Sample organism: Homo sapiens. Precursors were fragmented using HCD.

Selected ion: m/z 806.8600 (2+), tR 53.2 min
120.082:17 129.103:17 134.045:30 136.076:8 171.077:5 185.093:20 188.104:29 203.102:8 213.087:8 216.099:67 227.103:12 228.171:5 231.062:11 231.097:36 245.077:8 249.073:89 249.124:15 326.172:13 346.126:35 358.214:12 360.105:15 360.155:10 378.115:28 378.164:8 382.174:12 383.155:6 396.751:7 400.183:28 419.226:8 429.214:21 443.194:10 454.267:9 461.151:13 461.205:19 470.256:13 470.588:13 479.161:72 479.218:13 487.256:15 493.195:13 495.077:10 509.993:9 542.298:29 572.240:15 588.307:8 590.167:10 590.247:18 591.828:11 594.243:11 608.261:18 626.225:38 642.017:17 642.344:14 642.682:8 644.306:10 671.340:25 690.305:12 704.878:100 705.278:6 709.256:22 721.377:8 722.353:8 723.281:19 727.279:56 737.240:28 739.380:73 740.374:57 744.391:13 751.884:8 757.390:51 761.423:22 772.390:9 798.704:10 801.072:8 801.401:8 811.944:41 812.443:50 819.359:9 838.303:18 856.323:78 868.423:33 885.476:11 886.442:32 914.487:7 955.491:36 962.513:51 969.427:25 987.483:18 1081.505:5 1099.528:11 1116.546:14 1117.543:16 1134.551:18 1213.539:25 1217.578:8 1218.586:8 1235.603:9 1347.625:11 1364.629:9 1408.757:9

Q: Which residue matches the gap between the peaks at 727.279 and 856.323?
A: The observed gap, 129.044, agrees with the residue mass of glutamate (E), 129.043.

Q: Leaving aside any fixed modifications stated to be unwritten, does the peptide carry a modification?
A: No modification to report.

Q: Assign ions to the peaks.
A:
120.08: imm F
134.05: y1
185.09: internal-PS
188.10: a2
203.10: internal-ET-CO
213.09: internal-ET-H2O
216.10: b2
231.06: y2-H2O
231.10: internal-ET
245.08: internal-ED
249.07: y2
249.12: internal-TF
346.13: internal-TED
358.21: internal-PFI
360.11: y3-H2O
360.16: internal-ETF-H2O
378.12: y3
378.16: internal-ETF
382.17: b4-H2O
383.16: b4-NH3
400.18: b4
429.21: internal-PSPF
461.15: y4-H2O
479.16: y4
479.22: internal-ETFT
487.26: internal-PFIE
493.20: internal-FTED
542.30: internal-PSPFI
588.31: internal-PFIET
644.31: b6
671.34: internal-PSPFIE
727.28: y6
739.38: b7-H2O
757.39: b7
856.32: y7
868.42: b8-H2O
987.48: b9
1116.55: b10-H2O
1117.54: b10-H2O isotope
1134.55: b10
1213.54: y10
1217.58: b11-H2O
1218.59: b11-H2O isotope
1235.60: b11
1347.63: b12-NH3
1364.63: b12

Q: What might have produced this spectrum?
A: NTPSPFIETFTEDD
ID confidence: confident, 99%

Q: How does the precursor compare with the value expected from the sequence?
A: The m/z calculates to 806.8543, so the error is +7.1 ppm.

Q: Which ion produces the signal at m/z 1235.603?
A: mz=1235.603; ion=b11; description=the first 11 residues (NTPSPFIETFT), charge 1+

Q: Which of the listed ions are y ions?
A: y1, y2, y3, y4, y6, y7 and y10.

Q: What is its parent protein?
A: Glutamate--cysteine ligase catalytic subunit (GCLC, P48506), residues 212 to 225.